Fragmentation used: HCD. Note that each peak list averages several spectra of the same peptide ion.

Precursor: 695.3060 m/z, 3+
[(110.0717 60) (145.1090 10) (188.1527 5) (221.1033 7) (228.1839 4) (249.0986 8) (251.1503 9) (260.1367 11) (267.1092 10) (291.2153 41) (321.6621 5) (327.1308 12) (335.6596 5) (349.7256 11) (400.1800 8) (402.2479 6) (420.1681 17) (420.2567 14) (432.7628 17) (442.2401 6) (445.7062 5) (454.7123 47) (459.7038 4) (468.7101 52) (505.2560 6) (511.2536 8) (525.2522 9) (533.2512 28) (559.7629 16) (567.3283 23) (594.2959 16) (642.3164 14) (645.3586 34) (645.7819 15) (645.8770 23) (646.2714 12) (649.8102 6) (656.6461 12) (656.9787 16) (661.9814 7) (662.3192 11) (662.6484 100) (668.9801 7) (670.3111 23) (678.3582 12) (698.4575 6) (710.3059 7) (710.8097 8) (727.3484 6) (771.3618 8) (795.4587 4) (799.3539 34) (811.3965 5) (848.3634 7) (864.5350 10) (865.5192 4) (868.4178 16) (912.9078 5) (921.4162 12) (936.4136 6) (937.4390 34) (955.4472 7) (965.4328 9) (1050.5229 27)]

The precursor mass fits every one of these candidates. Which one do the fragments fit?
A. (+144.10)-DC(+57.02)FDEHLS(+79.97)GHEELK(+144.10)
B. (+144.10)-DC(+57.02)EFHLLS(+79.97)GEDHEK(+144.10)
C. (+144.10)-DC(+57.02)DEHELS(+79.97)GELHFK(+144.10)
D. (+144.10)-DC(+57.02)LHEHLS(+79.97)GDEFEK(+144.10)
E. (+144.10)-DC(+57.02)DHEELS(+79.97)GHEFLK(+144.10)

D.

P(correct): 99%
Fragment annotation: {"662.6484": "precursor-H3PO4^3", "110.0717": "immonium H", "468.7101": "b6^2", "291.2153": "y1", "799.3539": "b5", "937.4390": "y7-H3PO4", "533.2512": "b3", "1050.5229": "y8-H3PO4", "670.3111": "b4", "567.3283": "y3", "420.1681": "b2", "868.4178": "y6", "559.7629": "b8-H3PO4^2", "594.2959": "y9-H3PO4^2", "645.7819": "b10-H3PO4^2", "420.2567": "y2", "642.3164": "a4", "678.3582": "y4-H2O", "260.1367": "b1", "267.1092": "int HE", "145.1090": "intact tag", "251.1503": "int LH", "525.2522": "b7^2", "249.0986": "int HE-H2O", "400.1800": "b5^2", "771.3618": "a5", "710.8097": "b11-H3PO4^2 13C", "848.3634": "b13-H3PO4^2", "710.3059": "b11-H3PO4^2", "936.4136": "b6", "402.2479": "y2-H2O", "505.2560": "a3", "727.3484": "y11-H3PO4^2", "811.3965": "y5", "335.6596": "b4^2", "459.7038": "b6-H2O^2"}